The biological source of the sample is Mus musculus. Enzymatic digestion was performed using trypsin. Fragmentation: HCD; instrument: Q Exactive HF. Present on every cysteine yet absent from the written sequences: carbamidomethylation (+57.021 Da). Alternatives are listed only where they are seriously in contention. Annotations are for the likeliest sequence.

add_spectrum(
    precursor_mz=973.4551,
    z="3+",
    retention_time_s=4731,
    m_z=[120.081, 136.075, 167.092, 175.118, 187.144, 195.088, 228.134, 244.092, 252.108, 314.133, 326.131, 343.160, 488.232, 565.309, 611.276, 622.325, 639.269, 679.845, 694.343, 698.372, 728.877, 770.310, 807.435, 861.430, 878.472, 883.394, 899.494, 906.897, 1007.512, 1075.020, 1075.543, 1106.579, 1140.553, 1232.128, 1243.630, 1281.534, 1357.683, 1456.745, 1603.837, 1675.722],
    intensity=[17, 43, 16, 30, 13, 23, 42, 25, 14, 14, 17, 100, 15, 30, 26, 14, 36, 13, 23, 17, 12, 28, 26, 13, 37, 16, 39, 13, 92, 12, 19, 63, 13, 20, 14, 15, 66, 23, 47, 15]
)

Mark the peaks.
{"y_1": 175.118, "y_5": 565.309, "y_6": 694.343, "y_7": 807.435, "y_8": 878.472, "y_9": 1007.512, "y_10": 1106.579, "y_11": 1243.630, "y_11++": 622.325, "y_13": 1357.683, "y_14": 1456.745, "y_14++": 728.877, "y_20++": 1075.020, "y_21++": 1140.553, "b_6": 639.269, "b_7": 770.310, "b_8": 883.394, "b_16": 1675.722, "b_17++": 906.897, "y_8-NH3": 861.430, "b_12-H2O": 1281.534, "a_2": 187.144, "a_6": 611.276, "int(GH-CO)": 167.092, "int(GH)": 195.088, "int(GGH)": 252.108, "imm F": 120.081, "imm Y": 136.075}

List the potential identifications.
LTDDGHMLDAETYVGGHVEALESGVFR - 0.99

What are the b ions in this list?
b6, b7, b8, b16 and b17.

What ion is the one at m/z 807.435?
The annotation at m/z 807.435 is y_7, which stands for the last 7 residues (LESGVFR), charge 1+.